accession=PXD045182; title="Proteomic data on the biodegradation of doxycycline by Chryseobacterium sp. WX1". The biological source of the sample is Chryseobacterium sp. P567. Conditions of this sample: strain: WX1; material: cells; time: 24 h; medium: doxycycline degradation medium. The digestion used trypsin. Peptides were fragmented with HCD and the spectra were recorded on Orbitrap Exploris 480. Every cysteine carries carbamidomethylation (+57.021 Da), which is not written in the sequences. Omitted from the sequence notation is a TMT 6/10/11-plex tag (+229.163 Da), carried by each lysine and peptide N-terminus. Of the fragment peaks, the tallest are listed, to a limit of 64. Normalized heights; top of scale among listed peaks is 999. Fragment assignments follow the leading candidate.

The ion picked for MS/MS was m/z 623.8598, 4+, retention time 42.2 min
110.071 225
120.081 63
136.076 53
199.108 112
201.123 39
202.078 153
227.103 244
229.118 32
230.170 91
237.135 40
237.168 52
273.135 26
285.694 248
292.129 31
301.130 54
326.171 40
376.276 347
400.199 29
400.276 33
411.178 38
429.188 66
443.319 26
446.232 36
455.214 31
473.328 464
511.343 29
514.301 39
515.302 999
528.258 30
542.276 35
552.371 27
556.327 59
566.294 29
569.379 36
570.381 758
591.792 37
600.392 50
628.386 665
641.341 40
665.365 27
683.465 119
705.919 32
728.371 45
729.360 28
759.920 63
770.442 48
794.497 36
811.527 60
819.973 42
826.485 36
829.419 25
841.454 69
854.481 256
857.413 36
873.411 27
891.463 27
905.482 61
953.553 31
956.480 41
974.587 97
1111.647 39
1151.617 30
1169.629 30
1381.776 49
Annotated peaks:
* 376.276 = y_1
* 473.328 = y_2
* 237.168 = y_2^2
* 570.381 = y_3
* 285.694 = y_3^2
* 683.465 = y_4
* 811.527 = y_5
* 974.587 = y_6
* 1111.647 = y_7
* 556.327 = y_7^2
* 705.919 = y_10^2
* 770.442 = y_11^2
* 819.973 = y_12^2
* 400.276 = b_2
* 515.302 = b_3
* 628.386 = b_4
* 854.481 = b_6
* 953.553 = b_7
* 1169.629 = b_9
* 1381.776 = b_11
* 759.920 = b_12^2
* 841.454 = b_13^2
* 905.482 = b_14^2
* 552.371 = y_3-H2O
* 794.497 = y_5-NH3
* 1151.617 = b_9-H2O
* 600.392 = a_4
* 826.485 = a_6
* 199.108 = int. PE-CO
* 201.123 = int. SI
* 227.103 = int. PE
* 229.118 = int. LD
* 237.135 = int. VH
* 273.135 = int. HY-CO
* 292.129 = int. YQ
* 301.130 = int. HY
* 326.171 = int. DIP
* 400.199 = int. VHY
* 429.188 = int. HYQ
* 455.214 = int. DIPE
* 528.258 = int. VHYQ
* 110.071 = immonium H
* 136.076 = immonium Y
* 230.170 = cleaved tag
Putative IDs:
1. GLDIPEVESIVHYQLPPK | near certain
PTMs: only the fixed ones
Elemental formula: C110[13C]8H188N24[15N]2O32
Precursor mass error: +0.4 ppm
Backbone bonds with an ion: 14 of 17
Precursor neutral mass: 2491.410 Da
Order not fixed by the main ion series: G1-L2, P5-E6, I10-V11